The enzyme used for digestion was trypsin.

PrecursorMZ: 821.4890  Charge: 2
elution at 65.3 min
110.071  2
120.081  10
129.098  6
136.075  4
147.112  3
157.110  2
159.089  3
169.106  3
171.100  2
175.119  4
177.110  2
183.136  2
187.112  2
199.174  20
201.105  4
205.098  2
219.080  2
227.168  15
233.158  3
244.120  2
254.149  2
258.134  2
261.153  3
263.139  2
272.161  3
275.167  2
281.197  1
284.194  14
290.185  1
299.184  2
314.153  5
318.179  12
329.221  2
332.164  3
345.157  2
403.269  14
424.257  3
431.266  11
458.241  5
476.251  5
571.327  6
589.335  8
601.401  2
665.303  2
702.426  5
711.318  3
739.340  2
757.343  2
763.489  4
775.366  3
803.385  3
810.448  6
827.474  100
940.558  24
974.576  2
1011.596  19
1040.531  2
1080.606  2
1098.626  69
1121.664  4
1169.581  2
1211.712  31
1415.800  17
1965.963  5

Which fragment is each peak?
175.12 y1 +R
827.47 y7
940.56 y8 +I
1011.60 y9 +A
1098.63 y10 +S
1211.71 y11 +I
1415.80 y13 +GF
284.19 b3 +LIG
431.27 b4 +F
157.11 y1-H2O
810.45 y7-NH3
403.27 a4
205.10 GF internal
254.15 ISA-H2O internal
272.16 ISA internal
318.18 IGF internal
120.08 imm F

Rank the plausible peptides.
LIGFISAIPTNLQVR - confident, 99%